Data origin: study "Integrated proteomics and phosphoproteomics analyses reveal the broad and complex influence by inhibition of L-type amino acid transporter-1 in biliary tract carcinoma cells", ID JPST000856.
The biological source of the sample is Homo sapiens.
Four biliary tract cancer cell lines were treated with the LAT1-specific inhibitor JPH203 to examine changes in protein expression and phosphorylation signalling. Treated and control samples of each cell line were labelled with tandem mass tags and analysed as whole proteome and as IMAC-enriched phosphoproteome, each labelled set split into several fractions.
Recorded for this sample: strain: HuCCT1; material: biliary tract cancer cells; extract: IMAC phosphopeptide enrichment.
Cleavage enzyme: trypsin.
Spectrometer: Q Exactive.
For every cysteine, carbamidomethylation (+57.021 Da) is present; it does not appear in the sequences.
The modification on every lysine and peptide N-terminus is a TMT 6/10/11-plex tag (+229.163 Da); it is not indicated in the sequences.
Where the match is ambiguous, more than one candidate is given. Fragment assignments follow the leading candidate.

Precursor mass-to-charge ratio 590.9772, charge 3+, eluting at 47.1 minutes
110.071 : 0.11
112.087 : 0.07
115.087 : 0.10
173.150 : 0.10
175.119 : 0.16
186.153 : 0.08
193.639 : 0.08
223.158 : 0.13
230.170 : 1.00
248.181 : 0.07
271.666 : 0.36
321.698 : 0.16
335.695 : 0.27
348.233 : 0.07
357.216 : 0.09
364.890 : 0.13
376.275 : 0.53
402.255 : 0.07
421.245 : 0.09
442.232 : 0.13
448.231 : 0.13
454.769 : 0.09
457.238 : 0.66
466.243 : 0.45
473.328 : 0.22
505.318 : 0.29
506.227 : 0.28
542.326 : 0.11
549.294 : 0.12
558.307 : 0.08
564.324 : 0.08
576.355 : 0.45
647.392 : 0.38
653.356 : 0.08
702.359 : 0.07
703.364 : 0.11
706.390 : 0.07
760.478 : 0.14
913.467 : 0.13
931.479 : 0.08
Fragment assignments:
  112.087 imm. R-NH3
  193.639 b1++
  230.170 intact tag
  271.666 b3-H3PO4++
  335.695 b4-H3PO4++
  376.275 y1
  457.238 b7-H3PO4++
  505.318 y2
  506.227 b7++
  542.326 b3-H3PO4
  549.294 b9-H3PO4++
  576.355 y3
  647.392 y4
  760.478 y5
  913.467 b7-H3PO4
Peptide: RSS[Phospho]QAGDIAAEK
Conf.: 80%
Competing matches: RS[Phospho]SQAGDIAAEK, probability 15%
Organism: Homo sapiens